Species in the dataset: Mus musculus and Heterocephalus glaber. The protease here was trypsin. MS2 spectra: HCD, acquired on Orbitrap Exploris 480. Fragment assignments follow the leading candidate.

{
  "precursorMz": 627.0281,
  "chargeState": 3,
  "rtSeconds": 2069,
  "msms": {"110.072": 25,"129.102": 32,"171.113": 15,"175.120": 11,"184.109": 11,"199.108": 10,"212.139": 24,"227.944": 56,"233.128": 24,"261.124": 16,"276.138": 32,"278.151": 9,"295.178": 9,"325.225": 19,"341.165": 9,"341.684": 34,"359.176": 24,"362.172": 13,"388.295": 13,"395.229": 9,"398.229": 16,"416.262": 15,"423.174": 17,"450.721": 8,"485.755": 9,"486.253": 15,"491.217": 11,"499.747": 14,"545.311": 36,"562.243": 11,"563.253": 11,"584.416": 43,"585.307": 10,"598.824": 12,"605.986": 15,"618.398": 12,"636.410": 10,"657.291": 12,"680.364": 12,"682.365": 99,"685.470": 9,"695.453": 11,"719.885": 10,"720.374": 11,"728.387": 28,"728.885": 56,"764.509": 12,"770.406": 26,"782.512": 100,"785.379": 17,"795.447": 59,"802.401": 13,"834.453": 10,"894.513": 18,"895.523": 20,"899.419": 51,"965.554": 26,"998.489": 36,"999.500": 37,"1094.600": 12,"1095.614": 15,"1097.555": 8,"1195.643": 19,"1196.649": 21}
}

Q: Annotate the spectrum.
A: 388.295 is y3 +KIK, 584.416 is y5 +PV, 685.470 is y6 +T, 782.512 is y7 +P, 657.291 is b6, 785.379 is b7 +K, 899.419 is b8 +N, 998.489 is b9 +V, 499.747 is b9^2, 1097.555 is b10 +V, 129.102 is y1-H2O, 764.509 is y7-H2O, 325.225 is internal-PVK, 395.229 is internal-VPTP, 636.410 is internal-PTPVKI, 999.500 is b9 M+1

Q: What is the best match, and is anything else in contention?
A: DGLQNEKNVVPTPVKIK
How sure: 0.99
Close rivals: none close
Probable second peptide in the scan: M[Oxidation]KM[Oxidation]PYTEAVIHEIQR, charge 3, m/z 626.65; its peaks: 175.120 is y1, 276.138 is b2, 416.262 is y3, 423.174 is b3, 682.365 is y5, 795.447 is y6, 894.513 is y7, 965.554 is y8, 1094.600 is y9, 1195.643 is y10